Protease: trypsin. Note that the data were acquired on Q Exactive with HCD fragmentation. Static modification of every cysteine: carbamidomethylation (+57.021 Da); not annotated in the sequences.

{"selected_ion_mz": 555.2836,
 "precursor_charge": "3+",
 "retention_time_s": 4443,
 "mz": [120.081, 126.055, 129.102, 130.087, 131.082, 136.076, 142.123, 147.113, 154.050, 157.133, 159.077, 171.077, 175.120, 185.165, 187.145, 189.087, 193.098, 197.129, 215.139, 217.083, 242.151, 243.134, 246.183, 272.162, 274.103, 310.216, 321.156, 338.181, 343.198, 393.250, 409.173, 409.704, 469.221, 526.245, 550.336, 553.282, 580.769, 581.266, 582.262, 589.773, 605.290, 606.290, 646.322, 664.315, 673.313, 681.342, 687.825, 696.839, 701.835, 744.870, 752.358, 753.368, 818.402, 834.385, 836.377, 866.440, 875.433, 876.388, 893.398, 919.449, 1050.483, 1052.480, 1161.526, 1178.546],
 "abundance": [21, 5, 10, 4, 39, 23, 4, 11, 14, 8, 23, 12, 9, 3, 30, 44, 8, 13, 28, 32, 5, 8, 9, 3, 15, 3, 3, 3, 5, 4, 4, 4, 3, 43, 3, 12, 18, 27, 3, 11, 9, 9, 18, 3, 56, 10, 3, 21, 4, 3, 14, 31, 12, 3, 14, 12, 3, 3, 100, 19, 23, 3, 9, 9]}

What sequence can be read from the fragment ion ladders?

With m/z 555.2836 and charge 3+, the precursor has a neutral mass of 1662.829 Da.

y ions: C-terminus first, starting mass water plus a proton (19.018):
y1 147.113: +128.095 = K
y2 246.183: +99.070 = V
y3 393.250: +147.067 = F
y4 553.282: +160.032 = C(+57.02)
y5 681.342: +128.060 = Q
y6 818.402: +137.060 = H
y7 919.449: +101.047 = T
y8 1050.483: +131.034 = M
y9 1178.546: +128.063 = Q
Remainder from the last y ion to MH+: 485.29 = unidentified residues

From the N-terminus, the b series, with one proton (1.007) as its origin:
b2 159.077: +158.070 = tentatively A + S, or G + T, order unknown
b3 272.162: +113.085 = L/I

Across the two ladders, b 272.162 to the complement of y 1178.546: 214.14 = tentatively L/I + T, order unknown

Combined: [gap 158.070]L[gap 214.14]QMTHQCFVK. These steps give only the mass of each gap. L = Leu or Ile.

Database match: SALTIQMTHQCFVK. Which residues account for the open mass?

158.070: SA, 158.069 by calculation
214.14: TI, 214.132 by calculation
Its calculated mass is 1662.822 Da, and the precursor gives 1662.829.

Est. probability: 0.99
Fragment ions: immonium F at 120.081; y1-H2O at 129.102; y1-NH3 at 130.087; a2 at 131.082; y1 at 147.113; b2 at 159.077; y3++ at 197.129; y2 at 246.183; b3 at 272.162; internal TIQ at 343.198; y3 at 393.250; y6++ at 409.704; y4 at 553.282; y9-H2O++ at 580.769; y9-NH3++ at 581.266; y9++ at 589.773; y10++ at 646.322; y5-NH3 at 664.315; y5 at 681.342; y11++ at 696.839; y12-NH3++ at 744.870; y6 at 818.402; y7 at 919.449; y8 at 1050.483; y9-NH3 at 1161.526; y9 at 1178.546
Likely co-fragmented peptide: SEGYFGMYR/2 at m/z 555.24, with y1 at 175.120; b2 at 217.083; b3 at 274.103; y2 at 338.181; y3 at 469.221; y4 at 526.245; y5 at 673.313; y6 at 836.377; y7 at 893.398